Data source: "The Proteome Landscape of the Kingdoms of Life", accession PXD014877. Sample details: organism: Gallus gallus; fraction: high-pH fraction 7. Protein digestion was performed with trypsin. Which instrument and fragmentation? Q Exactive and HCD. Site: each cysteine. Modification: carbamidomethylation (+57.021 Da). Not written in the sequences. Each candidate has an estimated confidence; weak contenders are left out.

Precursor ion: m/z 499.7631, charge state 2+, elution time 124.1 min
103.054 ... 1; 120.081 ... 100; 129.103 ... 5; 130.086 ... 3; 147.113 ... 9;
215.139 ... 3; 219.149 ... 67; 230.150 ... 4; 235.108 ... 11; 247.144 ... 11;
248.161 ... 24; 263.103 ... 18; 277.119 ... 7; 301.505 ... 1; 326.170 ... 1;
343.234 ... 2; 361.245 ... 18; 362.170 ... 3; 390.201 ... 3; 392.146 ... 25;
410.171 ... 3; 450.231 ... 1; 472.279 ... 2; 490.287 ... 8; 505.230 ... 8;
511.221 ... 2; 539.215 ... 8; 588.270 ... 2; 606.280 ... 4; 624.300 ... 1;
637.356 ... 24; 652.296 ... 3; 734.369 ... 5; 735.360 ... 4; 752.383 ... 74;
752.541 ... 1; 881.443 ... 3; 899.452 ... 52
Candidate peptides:
- VFDFELTK (99%)
Modifications: none
Molecular formula: C48H71N9O14
Cleavages seen: 7 of 7
Stretches of unproven order: none
Marked peaks: {"immonium F": 120.081, "y1-18": 129.103, "y1-17": 130.086, "y1": 147.113, "int LT": 215.139, "a2": 219.149, "y2-18": 230.150, "int FD-28": 235.108, "b2": 247.144, "y2": 248.161, "int FD": 263.103, "int FE": 277.119, "y3-18": 343.234, "y3": 361.245, "b3": 362.170, "int FEL": 390.201, "int DFE": 392.146, "int FDF": 410.171, "y7^2": 450.231, "y4-18": 472.279, "y4": 490.287, "int DFEL": 505.230, "int FDFE": 539.215, "y5": 637.356, "y6-18": 734.369, "y6-17": 735.360, "y6": 752.383, "y7-18": 881.443, "y7": 899.452}